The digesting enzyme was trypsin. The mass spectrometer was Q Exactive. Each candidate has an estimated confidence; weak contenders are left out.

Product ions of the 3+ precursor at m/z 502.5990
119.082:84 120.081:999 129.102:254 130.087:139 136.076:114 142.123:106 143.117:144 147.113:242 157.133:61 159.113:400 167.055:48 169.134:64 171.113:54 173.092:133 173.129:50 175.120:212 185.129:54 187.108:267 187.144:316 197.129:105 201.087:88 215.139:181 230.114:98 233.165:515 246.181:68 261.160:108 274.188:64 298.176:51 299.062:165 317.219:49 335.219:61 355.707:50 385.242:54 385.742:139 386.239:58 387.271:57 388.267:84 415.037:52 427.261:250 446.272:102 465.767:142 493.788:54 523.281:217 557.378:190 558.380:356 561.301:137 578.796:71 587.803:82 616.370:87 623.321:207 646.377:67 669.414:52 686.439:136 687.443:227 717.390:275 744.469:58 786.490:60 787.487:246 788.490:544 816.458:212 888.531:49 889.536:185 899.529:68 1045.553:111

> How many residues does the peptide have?
It has 14 residues.

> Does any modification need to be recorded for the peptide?
Yes. To be listed: deamidation on N5.

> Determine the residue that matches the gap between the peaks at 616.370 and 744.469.
Subtraction gives 128.099, which matches the residue mass of lysine (K) (128.095).

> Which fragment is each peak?
imm. F 120.081
y1-18 129.102
y1-17 130.087
y1 147.113
y3^2 159.113
a2 233.165
y2 246.181
b2 261.160
y3 317.219
y9^2 465.767
y10^2 523.281
y11-18^2 578.796
y11^2 587.803
y6 616.370
y12^2 623.321
y7 744.469
y10 1045.553

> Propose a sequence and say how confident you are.
- FLAEN[+0.9840]GEKIDAAVK | secure

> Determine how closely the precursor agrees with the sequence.
We calculate m/z 502.5997, so the error is -1.4 ppm.

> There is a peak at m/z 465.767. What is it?
The ion y9^2 gives the peak at m/z 465.767; it corresponds to the last 9 residues (GEKIDAAVK), charge 2+.

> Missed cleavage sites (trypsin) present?
1 (after K8).